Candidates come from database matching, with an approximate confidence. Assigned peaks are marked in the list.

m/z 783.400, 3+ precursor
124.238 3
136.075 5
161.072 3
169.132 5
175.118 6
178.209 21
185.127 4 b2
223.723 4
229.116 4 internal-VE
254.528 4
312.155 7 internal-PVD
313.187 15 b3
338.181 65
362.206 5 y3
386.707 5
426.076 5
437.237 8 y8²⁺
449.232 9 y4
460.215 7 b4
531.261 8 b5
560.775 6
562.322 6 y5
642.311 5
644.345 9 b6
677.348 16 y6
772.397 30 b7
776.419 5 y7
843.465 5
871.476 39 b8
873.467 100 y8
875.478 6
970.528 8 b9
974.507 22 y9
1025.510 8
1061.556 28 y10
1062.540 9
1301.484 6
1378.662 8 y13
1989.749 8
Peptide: ALQM[Oxidation]ALQVVEGMSTPVDLSNTK
Assignment confidence: 99%
Modifications: oxidation on M4; Backbone bonds with an ion: 16 of 21; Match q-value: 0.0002; Protein: T-complex protein 1 subunit delta (LOC113497142, A0A7E5VVN0); Residues: 133-154; Taxon: Trichoplusia ni; Measured neutral mass: 2347.178 Da

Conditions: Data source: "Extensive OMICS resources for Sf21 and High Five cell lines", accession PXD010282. The study covers Spodoptera frugiperda and Trichoplusia ni. Recorded for this sample: strain: High Five; material: cells; extract: tryptic peptides, high pH reversed-phase prefractionated; method: MaxQuant Andromeda peak list, HCD FTMS. Proteins were proteolysed with trypsin. Multiply charged fragments may be listed at their singly charged m/z, since the data were charge-deconvoluted.